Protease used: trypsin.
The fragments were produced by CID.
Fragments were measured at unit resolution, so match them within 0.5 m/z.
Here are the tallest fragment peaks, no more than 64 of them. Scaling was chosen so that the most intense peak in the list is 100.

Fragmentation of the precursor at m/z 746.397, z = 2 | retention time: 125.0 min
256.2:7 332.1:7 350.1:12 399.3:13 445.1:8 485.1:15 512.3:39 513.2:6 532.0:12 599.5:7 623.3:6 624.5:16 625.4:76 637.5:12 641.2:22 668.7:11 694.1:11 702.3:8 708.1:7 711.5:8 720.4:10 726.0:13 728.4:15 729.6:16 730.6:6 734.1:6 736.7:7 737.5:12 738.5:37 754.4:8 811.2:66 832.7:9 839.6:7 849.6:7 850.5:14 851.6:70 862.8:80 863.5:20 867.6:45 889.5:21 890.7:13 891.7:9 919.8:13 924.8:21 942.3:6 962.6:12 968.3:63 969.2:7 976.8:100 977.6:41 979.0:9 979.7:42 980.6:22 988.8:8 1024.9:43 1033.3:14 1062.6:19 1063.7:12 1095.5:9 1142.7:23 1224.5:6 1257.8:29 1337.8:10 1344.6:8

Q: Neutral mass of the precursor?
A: 1490.779 Da; that is (m/z − 1.00728) times 2.

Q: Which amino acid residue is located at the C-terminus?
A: K, that is, lysine.

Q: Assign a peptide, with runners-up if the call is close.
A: FSDYQLILDELK(+8)
Confidence: confident, 99%

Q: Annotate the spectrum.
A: 332.1 [b3-H2O], 350.1 [b3], 512.3 [y4], 513.2 [b4], 623.3 [b5-H2O], 625.4 [y5], 641.2 [b5], 720.4 [y6-H2O], 737.5 [prec-H2O++], 738.5 [y6], 754.4 [b6], 839.6 [a7], 849.6 [b7-H2O], 850.5 [b7-NH3], 851.6 [y7], 867.6 [b7], 962.6 [b8-H2O or y8-NH3], 979.7 [y8], 980.6 [b8], 1095.5 [b9], 1142.7 [y9], 1224.5 [b10], 1257.8 [y10], 1337.8 [b11], 1344.6 [y11]

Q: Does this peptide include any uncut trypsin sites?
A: No missed cleavages.